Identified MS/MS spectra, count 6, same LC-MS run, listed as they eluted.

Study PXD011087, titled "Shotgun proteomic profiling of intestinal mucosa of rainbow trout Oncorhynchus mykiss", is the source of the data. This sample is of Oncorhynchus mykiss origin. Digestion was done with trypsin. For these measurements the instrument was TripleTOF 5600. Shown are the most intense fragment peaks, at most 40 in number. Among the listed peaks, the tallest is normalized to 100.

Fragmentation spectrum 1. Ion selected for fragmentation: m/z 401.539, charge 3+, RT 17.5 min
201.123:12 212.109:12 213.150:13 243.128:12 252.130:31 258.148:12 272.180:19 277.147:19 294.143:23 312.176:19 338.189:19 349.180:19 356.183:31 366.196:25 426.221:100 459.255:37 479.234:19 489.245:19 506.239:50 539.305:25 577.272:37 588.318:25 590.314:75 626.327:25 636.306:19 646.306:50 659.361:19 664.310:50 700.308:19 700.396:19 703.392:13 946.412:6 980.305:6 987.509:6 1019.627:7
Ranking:
  FRSDASLNHR (confidence 99%)
Matched intensity: 44%
Annotation: 312.176 (y2) | 426.221 (y3) | 539.305 (y4) | 626.327 (y5) | 506.239 (b4) | 577.272 (b5) | 664.310 (b6) | 646.306 (b6-18) | 636.306 (a6) | 201.123 (internal-SL)

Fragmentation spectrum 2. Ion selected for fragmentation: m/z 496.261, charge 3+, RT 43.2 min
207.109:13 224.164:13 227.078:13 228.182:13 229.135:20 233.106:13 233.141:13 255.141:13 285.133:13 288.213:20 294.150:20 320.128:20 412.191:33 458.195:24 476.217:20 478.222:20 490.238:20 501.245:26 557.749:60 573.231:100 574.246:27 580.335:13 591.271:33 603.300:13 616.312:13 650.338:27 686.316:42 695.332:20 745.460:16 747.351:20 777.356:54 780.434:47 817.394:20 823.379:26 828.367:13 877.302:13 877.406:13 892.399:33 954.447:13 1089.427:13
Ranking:
  RDADDIHQYLLK (confidence 99%)
Matched intensity: 32%
Annotation: 458.195 (b4) | 573.231 (b5) | 686.316 (b6) | 823.379 (b7) | 412.191 (b7^2) | 476.217 (b8^2) | 557.749 (b9^2)

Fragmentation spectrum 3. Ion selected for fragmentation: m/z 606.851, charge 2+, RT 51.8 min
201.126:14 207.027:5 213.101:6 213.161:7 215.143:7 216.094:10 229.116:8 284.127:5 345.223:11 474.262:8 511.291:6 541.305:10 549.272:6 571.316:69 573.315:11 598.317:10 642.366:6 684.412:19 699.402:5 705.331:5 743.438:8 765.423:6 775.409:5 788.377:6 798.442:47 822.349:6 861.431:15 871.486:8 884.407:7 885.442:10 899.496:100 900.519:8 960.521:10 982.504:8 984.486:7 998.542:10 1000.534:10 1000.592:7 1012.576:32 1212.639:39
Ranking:
  VTITNLPEGIR (confidence 99%)
Matched intensity: 53%
Annotation: 345.223 (y3) | 474.262 (y4) | 571.316 (y5) | 684.412 (y6) | 798.442 (y7) | 899.496 (y8) | 1012.576 (y9) | 201.126 (b2) | 511.291 (b5-18)

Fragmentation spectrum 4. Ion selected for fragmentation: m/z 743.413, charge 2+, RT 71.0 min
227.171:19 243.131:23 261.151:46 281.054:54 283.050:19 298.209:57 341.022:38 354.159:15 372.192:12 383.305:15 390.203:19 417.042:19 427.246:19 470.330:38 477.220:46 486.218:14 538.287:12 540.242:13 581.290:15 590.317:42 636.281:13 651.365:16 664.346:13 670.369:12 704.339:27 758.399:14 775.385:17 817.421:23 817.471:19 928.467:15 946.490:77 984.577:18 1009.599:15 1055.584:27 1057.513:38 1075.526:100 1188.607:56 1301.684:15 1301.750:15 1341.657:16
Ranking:
  LALLEELNLSENK (confidence 99%)
Matched intensity: 48%
Annotation: 261.151 (y2) | 390.203 (y3) | 590.317 (y5) | 946.490 (y8) | 1075.526 (y9) | 1188.607 (y10) | 1301.684 (y11) | 298.209 (b3) | 1009.599 (b9) | 372.192 (y3-18) | 928.467 (y8-18) | 1057.513 (y9-18) | 651.365 (b6-18) | 486.218 (internal-EELN)

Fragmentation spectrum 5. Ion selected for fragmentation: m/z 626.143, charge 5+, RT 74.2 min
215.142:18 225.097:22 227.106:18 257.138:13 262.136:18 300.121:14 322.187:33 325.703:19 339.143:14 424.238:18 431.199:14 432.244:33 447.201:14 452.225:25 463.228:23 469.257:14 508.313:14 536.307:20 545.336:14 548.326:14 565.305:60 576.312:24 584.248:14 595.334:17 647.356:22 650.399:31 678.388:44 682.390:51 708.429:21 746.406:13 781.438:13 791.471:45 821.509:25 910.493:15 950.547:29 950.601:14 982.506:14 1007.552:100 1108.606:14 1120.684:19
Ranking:
  ILSHNILVTLAIHFPSDFTPEVHIAVDK (confidence 90%)
Matched intensity: 62%
Annotation: 262.136 (y2) | 432.244 (y4) | 545.336 (y5) | 682.390 (y6) | 910.493 (y8) | 1007.552 (y9) | 1108.606 (y10) | 746.406 (y20^3) | 565.305 (b5) | 678.388 (b6) | 791.471 (b7) | 650.399 (a6) | 225.097 (internal-SH) | 322.187 (internal-AIH) | 339.143 (internal-SHN) | 452.225 (internal-LSHN) | 463.228 (internal-PEVH) | 469.257 (internal-AIHF) | 576.312 (internal-PEVHI)

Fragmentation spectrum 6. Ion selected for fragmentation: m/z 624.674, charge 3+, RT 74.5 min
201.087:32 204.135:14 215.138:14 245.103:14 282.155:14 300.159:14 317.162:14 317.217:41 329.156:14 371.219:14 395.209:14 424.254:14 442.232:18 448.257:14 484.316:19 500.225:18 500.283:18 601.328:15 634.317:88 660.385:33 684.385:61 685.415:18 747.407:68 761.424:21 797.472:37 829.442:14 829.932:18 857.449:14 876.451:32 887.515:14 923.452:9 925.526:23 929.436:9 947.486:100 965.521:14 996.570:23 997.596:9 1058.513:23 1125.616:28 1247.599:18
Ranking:
  AELKELLQAELGEMLGK (confidence 99%)
Matched intensity: 60%
Annotation: 204.135 (y2) | 317.217 (y3) | 448.257 (y4) | 634.317 (y6) | 747.407 (y7) | 876.451 (y8) | 947.486 (y9) | 201.087 (b2) | 684.385 (b6) | 797.472 (b7) | 925.526 (b8) | 996.570 (b9) | 1125.616 (b10) | 1058.513 (y10-17) | 424.254 (b4-18)